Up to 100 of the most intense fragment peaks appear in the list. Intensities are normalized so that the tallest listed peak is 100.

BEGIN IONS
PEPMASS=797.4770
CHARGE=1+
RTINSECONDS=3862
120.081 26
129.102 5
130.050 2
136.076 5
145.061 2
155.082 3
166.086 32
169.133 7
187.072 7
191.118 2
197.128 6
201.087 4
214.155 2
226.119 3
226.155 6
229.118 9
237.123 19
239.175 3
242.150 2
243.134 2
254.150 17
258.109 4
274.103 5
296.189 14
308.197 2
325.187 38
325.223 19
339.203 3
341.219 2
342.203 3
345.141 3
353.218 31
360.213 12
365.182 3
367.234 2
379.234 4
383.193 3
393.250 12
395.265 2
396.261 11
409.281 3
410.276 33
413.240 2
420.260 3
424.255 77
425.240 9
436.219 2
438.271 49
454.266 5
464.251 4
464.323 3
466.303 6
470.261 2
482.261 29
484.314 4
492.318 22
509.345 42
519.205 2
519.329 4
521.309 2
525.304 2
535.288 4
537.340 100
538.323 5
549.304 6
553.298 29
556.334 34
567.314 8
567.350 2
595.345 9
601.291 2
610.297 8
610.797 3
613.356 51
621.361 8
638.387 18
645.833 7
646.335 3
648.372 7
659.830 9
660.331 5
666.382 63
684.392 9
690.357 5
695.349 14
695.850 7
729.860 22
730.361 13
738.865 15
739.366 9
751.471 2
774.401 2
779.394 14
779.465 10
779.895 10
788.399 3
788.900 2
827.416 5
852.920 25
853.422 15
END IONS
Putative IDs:
  IAGPVVEI: about even, 50%
  LAGPVVEI: about even, 50%
Observed mass: 796.470 Da
Peak annotations, assuming the first:
360.213	y3
556.334	y5
613.356	y6
684.392	y7
242.150	b3
339.203	b4
438.271	b5
537.340	b6
666.382	b7
243.134	y2-18
342.203	y3-18
538.323	y5-18
595.345	y6-18
420.260	b5-18
519.329	b6-18
648.372	b7-18
214.155	a3
410.276	a5
509.345	a6
638.387	a7
779.465	parent-18
226.119	internal AGP
254.150	internal GPV
325.187	internal AGPV
353.218	internal GPVV
425.240	internal PVVE

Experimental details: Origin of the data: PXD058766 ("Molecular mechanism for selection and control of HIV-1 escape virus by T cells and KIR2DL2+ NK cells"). Species listed for the study: Homo sapiens and Human immunodeficiency virus 1. Experimental condition: strain: CD4.221-C*12:02; material: B lymphoblastoid cells; treatment: HIV-1 NL4-3 PolV472A infection; genotype: virus Pol V472A mutant; time: 3 days post infection; extract: HLA class I peptides (W6/32 immunoprecipitation); fraction: even fraction pool. Peptides analyzed as is, no protease digest. Acquisition instrument: Q Exactive HF.